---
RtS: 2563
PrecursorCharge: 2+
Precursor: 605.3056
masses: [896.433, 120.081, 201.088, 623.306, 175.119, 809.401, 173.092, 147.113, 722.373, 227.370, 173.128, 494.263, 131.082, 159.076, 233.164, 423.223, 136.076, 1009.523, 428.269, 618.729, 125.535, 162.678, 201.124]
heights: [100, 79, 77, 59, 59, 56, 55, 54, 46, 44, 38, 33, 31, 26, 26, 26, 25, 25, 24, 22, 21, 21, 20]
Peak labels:
120.08 → imm F
147.11 → y1
173.09 → a2
173.13 → internal LS-CO
201.09 → b2
201.12 → internal LS
423.22 → y3
494.26 → y4
623.31 → y5
722.37 → y6
809.40 → y7
896.43 → y8
1009.52 → y9
Proposed sequence: EALSSVEAFEK - 0.99
PTMs: none | Cleavages seen: 8 of 10 | From protein: Trafficking protein particle complex subunit 10 (TRAPPC10, P48553) | Neutral mass: 1208.597 Da | Order not shown by the fragments: E1-A2, F9-E10

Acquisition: The sample was obtained from Homo sapiens. Conditions of this sample: strain: ARPE-19; material: late endosomes; genotype: wild type. Proteolytic enzyme: trypsin. Spectrometer: Q Exactive HF.